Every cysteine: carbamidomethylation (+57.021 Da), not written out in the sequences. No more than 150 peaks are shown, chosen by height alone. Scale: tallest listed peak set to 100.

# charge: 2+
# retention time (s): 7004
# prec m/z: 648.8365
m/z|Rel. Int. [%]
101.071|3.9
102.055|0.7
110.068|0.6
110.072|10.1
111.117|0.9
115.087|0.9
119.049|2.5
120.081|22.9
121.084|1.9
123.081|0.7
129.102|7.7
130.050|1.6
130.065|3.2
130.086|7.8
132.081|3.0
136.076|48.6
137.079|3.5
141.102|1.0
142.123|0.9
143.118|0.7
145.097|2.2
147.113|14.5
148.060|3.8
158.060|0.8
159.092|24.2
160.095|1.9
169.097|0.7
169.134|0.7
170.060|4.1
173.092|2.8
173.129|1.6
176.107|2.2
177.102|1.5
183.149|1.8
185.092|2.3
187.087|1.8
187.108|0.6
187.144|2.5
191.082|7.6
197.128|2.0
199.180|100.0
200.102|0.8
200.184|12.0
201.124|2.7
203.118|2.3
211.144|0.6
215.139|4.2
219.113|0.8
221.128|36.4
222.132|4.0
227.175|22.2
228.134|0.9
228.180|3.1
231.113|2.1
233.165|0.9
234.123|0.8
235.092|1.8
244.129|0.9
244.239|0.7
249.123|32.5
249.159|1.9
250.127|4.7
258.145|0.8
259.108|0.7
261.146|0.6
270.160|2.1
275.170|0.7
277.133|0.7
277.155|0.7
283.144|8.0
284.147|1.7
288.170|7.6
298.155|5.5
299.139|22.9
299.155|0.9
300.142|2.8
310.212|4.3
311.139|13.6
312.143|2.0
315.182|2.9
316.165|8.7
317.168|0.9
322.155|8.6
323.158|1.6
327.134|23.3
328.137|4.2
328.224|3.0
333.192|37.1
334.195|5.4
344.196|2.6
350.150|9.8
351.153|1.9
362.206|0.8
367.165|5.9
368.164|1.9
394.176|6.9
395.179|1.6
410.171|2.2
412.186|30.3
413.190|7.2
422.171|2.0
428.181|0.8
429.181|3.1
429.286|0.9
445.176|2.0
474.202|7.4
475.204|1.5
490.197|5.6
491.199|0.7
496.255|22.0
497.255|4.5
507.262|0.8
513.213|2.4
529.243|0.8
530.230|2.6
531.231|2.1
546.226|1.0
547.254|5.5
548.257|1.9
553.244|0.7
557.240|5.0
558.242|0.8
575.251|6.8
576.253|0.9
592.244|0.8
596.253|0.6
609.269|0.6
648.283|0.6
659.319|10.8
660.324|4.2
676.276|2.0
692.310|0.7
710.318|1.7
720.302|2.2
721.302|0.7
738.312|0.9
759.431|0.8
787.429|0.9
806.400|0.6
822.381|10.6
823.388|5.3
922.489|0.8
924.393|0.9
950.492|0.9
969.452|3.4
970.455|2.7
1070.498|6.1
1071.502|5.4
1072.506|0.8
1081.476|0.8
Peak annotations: y1 (147.11), y2 (333.19), y3 (496.26), y4 (659.32), y5 (822.38), y6 (969.45), y7 (1070.50), b2 (227.18), b3 (328.22), y1-H2O (129.10), y1-NH3 (130.09), y2-H2O (315.18), y2-NH3 (316.17), b3-H2O (310.21), a2 (199.18), int IT-CO (187.14), int IT-H2O (197.13), int IT (215.14), int TF-CO (221.13), int TF-H2O (231.11), int TF (249.12), int FY-CO (283.14), int YY-CO (299.14), int FY (311.14), int YW-CO (322.16), int YY (327.13), int ITF-H2O (344.20), int YW (350.15), int ITF (362.21), int TFY-H2O (394.18), int TFY (412.19), int FYY (474.20), int YYY (490.20), int YYW (513.21), int TFYY (575.25), int YYYW (676.28), imm. F (120.08), imm. Y (136.08), imm. W (159.09), imm. F iso1 (121.08), imm. Y iso1 (137.08), imm. W iso1 (160.10), a2 iso1 (200.18), int TF-CO iso1 (222.13), b2 iso1 (228.18), int TF iso1 (250.13), int FY-CO iso1 (284.15), int YY-CO iso1 (300.14), int FY iso1 (312.14), y2-NH3 iso1 (317.17), int YW-CO iso1 (323.16), int YY iso1 (328.14), y2 iso1 (334.20), int YW iso1 (351.15), int TFY-H2O iso1 (395.18), int TFY iso1 (413.19), int FYY iso1 (475.20), int YYY iso1 (491.20), y3 iso1 (497.26), int TFYY iso1 (576.25), y4 iso1 (660.32), y5 iso1 (823.39), y6 iso1 (970.46), y7 iso1 (1071.50), y7 iso2 (1072.51)
Proposed sequence: LITFYYYWK
Conf.: 0.99
Also possible: nothing close
Calculated monoisotopic mass: 1295.6590 Da; Error: -0.5 ppm; Bond coverage: 7 of 8; Protein match: Arginine-glutamic acid dipeptide repeats protein (RERE, Q9P2R6); Residues: 431-439; Organism: Homo sapiens; Order not fixed by the main ion series: none

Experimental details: This one is from Homo sapiens. Experimental condition: material: cells; method: Q Exactive LC-MS/MS. Tandem mass spectra were obtained by HCD.